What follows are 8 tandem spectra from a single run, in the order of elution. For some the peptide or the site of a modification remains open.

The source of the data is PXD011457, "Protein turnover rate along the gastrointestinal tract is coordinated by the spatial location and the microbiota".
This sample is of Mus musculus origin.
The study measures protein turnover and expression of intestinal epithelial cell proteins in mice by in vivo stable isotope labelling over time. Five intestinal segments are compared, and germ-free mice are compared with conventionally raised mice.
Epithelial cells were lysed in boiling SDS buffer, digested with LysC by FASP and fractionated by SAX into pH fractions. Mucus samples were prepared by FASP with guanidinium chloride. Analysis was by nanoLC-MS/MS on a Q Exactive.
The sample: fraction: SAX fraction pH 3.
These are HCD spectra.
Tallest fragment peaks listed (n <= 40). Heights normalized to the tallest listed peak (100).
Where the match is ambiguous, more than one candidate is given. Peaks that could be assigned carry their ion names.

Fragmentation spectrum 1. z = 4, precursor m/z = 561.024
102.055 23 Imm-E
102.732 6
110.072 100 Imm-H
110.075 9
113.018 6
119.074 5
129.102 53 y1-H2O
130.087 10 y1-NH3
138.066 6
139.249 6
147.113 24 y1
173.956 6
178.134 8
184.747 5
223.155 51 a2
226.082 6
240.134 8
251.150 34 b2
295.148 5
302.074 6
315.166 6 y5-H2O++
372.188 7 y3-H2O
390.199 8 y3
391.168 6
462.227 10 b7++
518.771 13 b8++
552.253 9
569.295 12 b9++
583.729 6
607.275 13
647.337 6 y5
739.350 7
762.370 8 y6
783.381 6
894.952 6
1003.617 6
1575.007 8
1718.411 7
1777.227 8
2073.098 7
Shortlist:
  HLYSRHELTPNEDEKQDK picked at isotope +2 (likely)
  HLYSRHELTPN[Deamidated]EDEKQDK picked at isotope +1 (unlikely)
Either deamidation, or the instrument picked a heavier isotope.
Protein's organism: Mus musculus

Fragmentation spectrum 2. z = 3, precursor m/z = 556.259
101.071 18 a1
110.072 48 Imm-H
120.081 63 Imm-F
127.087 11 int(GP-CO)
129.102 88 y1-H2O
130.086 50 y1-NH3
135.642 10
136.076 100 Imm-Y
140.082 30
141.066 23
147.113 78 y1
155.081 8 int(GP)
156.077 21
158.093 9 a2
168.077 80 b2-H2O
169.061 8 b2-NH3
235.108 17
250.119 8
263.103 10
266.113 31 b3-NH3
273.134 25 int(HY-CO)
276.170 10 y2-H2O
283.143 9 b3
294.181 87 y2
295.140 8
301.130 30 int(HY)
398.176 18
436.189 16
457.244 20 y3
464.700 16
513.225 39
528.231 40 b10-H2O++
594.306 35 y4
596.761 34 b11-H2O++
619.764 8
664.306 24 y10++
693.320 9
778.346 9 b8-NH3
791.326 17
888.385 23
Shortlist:
  QGPGPSRDYN[Deamidated]HYFK (probable)
PTMs: deamidation on N10; Protein's organism: Mus musculus

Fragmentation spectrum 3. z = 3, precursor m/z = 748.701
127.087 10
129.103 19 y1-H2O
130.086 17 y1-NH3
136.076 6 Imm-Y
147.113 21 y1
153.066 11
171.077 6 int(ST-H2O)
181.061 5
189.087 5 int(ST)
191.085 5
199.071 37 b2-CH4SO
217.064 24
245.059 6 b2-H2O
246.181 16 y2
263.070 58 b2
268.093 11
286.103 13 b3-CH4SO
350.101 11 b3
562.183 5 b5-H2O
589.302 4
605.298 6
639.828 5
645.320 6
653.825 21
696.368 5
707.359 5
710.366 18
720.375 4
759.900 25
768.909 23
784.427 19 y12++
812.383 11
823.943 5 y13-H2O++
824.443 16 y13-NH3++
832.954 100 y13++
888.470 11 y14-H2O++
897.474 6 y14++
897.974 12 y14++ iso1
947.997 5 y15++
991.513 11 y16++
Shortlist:
  M[Oxidation]DSTEPPYSQK[Dimethyl]RYEEIVK (unlikely)
  M[Oxidation]DSTEPPYSQKR[Dimethyl]YEEIVK (unlikely)
The peaks do not settle the modification site.

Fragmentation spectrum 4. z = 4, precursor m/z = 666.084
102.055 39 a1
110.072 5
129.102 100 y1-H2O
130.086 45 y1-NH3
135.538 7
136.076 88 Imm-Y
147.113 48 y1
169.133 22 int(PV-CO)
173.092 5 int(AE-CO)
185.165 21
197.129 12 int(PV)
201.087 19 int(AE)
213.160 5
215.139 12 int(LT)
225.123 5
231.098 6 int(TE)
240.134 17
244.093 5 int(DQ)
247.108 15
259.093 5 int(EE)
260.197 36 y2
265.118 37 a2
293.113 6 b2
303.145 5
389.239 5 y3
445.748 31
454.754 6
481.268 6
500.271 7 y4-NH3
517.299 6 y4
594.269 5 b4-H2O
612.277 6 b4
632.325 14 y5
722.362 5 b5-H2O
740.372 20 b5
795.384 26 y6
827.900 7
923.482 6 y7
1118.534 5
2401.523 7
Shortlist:
  EYYRKPVAELTEEEKYDQELK picked at isotope +1 (confident)
PTMs: none; Protein's organism: Mus musculus

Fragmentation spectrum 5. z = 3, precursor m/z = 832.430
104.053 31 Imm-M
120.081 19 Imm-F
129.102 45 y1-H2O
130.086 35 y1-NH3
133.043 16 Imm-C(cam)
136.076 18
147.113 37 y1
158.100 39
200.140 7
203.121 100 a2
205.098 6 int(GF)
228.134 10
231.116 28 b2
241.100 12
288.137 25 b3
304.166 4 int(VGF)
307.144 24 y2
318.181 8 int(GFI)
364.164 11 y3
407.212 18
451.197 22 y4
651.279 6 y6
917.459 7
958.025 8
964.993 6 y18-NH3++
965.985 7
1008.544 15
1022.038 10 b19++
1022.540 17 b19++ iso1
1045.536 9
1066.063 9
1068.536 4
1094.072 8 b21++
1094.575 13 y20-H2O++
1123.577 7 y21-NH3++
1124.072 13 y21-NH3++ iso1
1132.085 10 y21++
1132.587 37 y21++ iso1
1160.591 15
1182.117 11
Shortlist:
  MVGFIIGRGGEQISRIQAESGC[Carbamidomethyl]K picked at isotope +2 (possible)
  MVGFIIGRGGEQISRIQ[Deamidated]AESGC[Carbamidomethyl]K picked at isotope +1 (unlikely)
  MVGFIIGRGGEQ[Deamidated]ISRIQAESGC[Carbamidomethyl]K picked at isotope +1 (unlikely)
Either deamidation, or the instrument picked a heavier isotope.
Protein's organism: Mus musculus

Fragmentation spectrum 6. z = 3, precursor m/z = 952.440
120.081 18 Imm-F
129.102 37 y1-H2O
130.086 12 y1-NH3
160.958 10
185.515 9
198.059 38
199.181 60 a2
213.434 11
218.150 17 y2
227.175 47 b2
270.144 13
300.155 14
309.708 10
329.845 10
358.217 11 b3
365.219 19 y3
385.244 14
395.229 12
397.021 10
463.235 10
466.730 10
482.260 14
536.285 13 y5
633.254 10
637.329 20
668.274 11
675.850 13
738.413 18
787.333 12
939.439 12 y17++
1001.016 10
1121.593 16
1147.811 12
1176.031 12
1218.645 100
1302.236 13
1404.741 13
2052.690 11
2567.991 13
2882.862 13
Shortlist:
  LLMM[Oxidation]AGIDDC[Carbamidomethyl]YTSARGC[Carbamidomethyl]TATLGNFAK picked at isotope +2 (possible)

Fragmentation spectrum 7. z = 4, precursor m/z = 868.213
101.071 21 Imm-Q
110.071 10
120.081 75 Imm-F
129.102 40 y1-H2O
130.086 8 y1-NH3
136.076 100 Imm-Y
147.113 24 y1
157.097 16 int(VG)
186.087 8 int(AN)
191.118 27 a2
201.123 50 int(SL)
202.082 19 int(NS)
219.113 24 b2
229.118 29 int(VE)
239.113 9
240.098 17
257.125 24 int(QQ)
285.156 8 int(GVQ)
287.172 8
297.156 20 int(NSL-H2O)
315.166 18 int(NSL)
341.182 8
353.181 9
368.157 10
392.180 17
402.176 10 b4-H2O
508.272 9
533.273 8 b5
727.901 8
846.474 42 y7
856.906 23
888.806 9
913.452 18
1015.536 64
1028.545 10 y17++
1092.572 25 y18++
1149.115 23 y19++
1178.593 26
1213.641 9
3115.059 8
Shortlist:
  FANSLVGVQQQLQAFNTYRTVEKPPKFTEK picked at isotope +1 (possible)

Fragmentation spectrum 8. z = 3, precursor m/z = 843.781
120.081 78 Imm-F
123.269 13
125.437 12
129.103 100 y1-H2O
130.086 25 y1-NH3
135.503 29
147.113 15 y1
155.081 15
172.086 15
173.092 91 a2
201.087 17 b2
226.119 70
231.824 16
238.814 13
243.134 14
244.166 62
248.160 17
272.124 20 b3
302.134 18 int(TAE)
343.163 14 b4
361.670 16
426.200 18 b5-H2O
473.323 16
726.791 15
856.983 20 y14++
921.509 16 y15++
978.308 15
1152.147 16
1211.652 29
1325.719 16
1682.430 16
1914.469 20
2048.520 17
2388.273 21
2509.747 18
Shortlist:
  EAAATATAEFLQLHLESVEELKK picked at isotope +1 (probable)
PTMs: none; Protein's organism: Mus musculus